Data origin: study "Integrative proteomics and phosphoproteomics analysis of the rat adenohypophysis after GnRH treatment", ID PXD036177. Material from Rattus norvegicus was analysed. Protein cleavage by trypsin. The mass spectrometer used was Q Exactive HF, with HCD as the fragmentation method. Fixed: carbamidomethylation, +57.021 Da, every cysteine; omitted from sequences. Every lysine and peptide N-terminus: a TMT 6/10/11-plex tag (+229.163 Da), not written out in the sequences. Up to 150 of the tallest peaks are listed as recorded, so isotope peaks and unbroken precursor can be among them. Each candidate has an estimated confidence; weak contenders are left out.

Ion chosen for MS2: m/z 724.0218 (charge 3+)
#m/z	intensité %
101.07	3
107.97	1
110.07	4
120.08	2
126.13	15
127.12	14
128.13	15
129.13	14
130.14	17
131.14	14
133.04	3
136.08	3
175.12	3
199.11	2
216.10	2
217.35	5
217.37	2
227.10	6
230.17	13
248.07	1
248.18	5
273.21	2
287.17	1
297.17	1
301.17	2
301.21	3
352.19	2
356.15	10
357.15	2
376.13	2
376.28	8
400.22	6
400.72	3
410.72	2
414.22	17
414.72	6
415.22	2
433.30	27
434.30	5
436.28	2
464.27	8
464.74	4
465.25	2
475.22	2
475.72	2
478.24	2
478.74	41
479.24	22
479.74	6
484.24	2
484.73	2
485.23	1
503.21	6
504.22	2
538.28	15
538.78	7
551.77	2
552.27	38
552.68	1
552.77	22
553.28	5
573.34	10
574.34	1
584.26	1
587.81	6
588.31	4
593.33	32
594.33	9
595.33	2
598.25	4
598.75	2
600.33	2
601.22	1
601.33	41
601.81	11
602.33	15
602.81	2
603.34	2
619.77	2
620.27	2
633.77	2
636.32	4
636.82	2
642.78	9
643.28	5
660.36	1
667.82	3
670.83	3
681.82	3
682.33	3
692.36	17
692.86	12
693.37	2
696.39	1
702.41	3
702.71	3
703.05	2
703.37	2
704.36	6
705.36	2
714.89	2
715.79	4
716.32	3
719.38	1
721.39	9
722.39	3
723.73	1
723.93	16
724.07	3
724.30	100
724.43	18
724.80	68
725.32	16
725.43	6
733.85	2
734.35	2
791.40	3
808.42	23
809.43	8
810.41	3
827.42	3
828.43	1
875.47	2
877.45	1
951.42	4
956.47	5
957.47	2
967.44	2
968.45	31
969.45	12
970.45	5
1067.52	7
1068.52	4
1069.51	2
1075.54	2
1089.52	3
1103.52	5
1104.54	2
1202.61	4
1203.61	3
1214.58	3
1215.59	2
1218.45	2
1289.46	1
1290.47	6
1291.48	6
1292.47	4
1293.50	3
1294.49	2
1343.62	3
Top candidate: AYHPEEFVCSQCGK 99%
Modifications: only the fixed ones
Theoretical neutral mass: 2169.0389 Da
Precursor mass error: +2.2 ppm
Cleavages seen: 12 of 13
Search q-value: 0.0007
Protein match: PDZ and LIM domain protein 7 (Pdlim7, Q9Z1Z9)
Position in protein: 300-313
Taxon: Rattus norvegicus
Neutral mass: 2169.044 Da
Residues the ladder does not order: P4-E5
Fragment annotation:
101.07: Q immonium
110.07: H immonium
120.08: F immonium
126.13: tag reporter
127.12: tag reporter
128.13: tag reporter
129.13: tag reporter
130.14: tag reporter
131.14: tag reporter
133.04: C(cam) immonium
136.08: Y immonium
199.11: int. PE-CO
216.10: int. SQ
227.10: int. PE
230.17: intact tag
248.07: int. CS
273.21: a1+
297.17: y3++
301.17: b3++
301.21: b1+
356.15: int. PEE
357.15: int. PEE 13C
376.13: int. CSQ
376.28: y1+
414.22: b5++
414.72: b5++ 13C
415.22: b5++ 13C2
433.30: y2+
434.30: y2+ 13C
436.28: a2+
464.27: b2+
478.74: b6++
479.24: b6++ 13C
479.74: b6++ 13C2
484.73: y6++
485.23: y6++ 13C
503.21: int. PEEF
504.22: int. PEEF 13C
552.27: b7++
552.77: b7++ 13C
553.28: b7++ 13C2
573.34: a3+
574.34: a3+ 13C
593.33: y3+
594.33: y3+ 13C
595.33: y3+ 13C2
601.33: b3+
601.81: b8++
681.82: b9++
703.37: y4-H2O+
704.36: y4-NH3+
705.36: y4-NH3+ 13C
721.39: y4+
722.39: y4+ 13C
791.40: y5-NH3+
808.42: y5+
809.43: y5+ 13C
827.42: b5+
951.42: y6-NH3+
956.47: b6+
957.47: b6+ 13C
968.45: y6+
969.45: y6+ 13C
970.45: y6+ 13C2
1067.52: y7+
1068.52: y7+ 13C
1202.61: b8+
1203.61: b8+ 13C
1214.58: y8+
1215.59: y8+ 13C
1343.62: y9+